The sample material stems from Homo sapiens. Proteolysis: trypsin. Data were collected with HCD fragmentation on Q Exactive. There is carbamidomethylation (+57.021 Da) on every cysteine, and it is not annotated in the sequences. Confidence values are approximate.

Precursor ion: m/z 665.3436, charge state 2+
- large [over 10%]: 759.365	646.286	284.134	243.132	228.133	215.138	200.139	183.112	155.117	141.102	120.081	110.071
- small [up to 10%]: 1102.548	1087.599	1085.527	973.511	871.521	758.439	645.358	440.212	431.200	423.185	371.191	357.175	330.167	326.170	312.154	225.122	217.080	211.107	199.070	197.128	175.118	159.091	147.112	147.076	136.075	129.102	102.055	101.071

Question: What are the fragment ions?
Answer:
  147.08 y1 +Q
  284.13 y2 +H
  431.20 y3 +F
  646.29 y5 +NT
  973.51 y8 +TII
  1102.55 y9 +E
  228.13 b2 +NI
  357.18 b3 +E
  1085.53 y9-17
  211.11 b2-17
  440.21 b4-18
  200.14 a2
  197.13 int(TI-18)
  215.14 int(TI)
  225.12 int(IE-18)
  243.13 int(IE)
  101.07 Q immonium
  102.06 E immonium
  110.07 H immonium
  120.08 F immonium

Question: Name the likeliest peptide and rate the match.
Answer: NIETIINTFHQ - 99%

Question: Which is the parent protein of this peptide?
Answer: Protein S100-A9 (S100A9, P06702), residues 11 to 21.

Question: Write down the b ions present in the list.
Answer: b2 and b3.